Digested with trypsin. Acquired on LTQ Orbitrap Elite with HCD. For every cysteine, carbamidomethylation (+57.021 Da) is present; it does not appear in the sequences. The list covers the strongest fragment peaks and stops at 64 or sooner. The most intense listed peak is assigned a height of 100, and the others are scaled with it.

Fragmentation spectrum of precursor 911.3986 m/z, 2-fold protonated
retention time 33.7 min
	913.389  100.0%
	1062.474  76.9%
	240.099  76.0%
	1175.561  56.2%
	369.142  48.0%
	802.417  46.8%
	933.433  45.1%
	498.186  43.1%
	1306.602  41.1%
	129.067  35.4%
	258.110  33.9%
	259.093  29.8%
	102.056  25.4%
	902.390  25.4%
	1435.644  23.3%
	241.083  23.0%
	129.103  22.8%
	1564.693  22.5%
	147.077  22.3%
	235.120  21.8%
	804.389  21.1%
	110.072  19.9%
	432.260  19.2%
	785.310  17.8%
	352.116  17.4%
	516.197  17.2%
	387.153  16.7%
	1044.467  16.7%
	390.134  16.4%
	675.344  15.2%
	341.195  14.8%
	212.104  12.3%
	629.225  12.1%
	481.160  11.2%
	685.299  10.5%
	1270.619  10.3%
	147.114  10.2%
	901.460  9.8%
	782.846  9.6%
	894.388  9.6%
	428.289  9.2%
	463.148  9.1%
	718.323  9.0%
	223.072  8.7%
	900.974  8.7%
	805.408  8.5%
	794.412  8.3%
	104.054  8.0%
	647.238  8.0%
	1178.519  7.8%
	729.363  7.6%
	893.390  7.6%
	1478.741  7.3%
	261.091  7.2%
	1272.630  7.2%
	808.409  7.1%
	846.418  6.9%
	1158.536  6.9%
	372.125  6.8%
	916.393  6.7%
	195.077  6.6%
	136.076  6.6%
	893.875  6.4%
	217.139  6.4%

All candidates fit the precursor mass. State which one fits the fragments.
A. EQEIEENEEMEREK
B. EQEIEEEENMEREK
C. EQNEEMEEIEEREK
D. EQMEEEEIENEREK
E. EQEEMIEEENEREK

Option E.

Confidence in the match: 0.99
Assignments:
102.06: a1+
104.05: immonium M
129.10: y1-H2O+
147.11: y1+
240.10: b2-H2O+
241.08: b2-NH3+
258.11: b2+
259.09: int EE
261.09: int EM
369.14: b3-H2O+
372.13: int EEM-H2O
387.15: b3+
390.13: int EEM
432.26: y3+
498.19: b4-H2O+
516.20: b4+
629.23: b5-H2O+
647.24: b5+
675.34: y5+
718.32: y11++
782.85: y12++
804.39: y6+
902.39: prec-H2O++
933.43: y7+
1044.47: y8-H2O+
1062.47: y8+
1158.54: y9-NH3+
1175.56: y9+
1306.60: y10+
1435.64: y11+
1564.69: y12+